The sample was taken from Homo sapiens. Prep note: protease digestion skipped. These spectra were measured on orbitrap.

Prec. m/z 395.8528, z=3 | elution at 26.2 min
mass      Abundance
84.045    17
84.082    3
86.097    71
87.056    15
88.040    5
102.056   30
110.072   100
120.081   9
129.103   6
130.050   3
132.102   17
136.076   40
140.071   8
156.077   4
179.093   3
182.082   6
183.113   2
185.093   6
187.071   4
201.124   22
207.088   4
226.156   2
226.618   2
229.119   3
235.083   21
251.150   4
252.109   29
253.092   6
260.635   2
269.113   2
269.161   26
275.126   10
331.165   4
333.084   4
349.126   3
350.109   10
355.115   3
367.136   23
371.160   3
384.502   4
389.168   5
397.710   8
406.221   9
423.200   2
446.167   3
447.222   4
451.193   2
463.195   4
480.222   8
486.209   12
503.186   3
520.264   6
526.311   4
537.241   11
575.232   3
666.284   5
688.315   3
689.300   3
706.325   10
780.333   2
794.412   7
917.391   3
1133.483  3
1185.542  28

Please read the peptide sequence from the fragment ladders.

With m/z 395.8528 and charge 3+, the precursor has a neutral mass of 1184.537 Da.

y ladder, starting at 19.018 for water plus a proton, read from the C-terminus:
y1 132.102: +113.084 = L/I
y2 269.161: +137.059 = H
y3 406.221: +137.060 = H
y4 520.264: +114.043 = N
y? 706.325: +186.061 = a gap that may be W, or A + D, or E + G (this step gives no order)
The last y ion falls 479.22 short of MH+, which corresponds to a gap that this step does not resolve

b-ion ladder, read starting at the N-terminus, from a single proton (1.007):
b2 252.109: +251.102 = a gap that may be H + N (this step gives no order)
b3 367.136: +115.027 = D
b4 480.222: +113.086 = L/I
b5 537.241: +57.019 = G
b6 666.284: +129.043 = E
b7 780.333: +114.049 = N
b8 917.391: +137.058 = H
Mass difference, last b ion to MH+ minus H2O: 250.14 = a gap that may be H + L/I (this step gives no order)

These steps get as far as <251.102>DLGENHHL, leaving the gaps open. Mass does not tell L from I, so L stands for either.

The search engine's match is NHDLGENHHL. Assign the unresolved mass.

251.102 = NH (calculated 251.102)
Whole peptide: calculated 1184.532 Da, measured 1184.537.

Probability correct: 99%
Labelled peaks:
110.072  immonium H
86.097  immonium L/I
102.056  immonium E
252.109  b2
1185.542  prec
269.161  y2
367.136  b3
201.124  internal DL-28
235.083  b2-17
84.045  immonium E-18
132.102  y1
87.056  a1
537.241  b5
706.325  y6
275.126  internal HH
350.109  b3-17
406.221  y3
480.222  b4
253.092  internal HD
520.264  y4
389.168  internal NHH
88.040  immonium D
666.284  b6
463.195  b4-17
187.071  internal GE
251.150  y2-18
349.126  b3-18
917.391  b8
689.300  y6-17
229.119  internal DL
688.315  y6-18
260.635  y4(2+)
423.200  internal HDLG
780.333  b7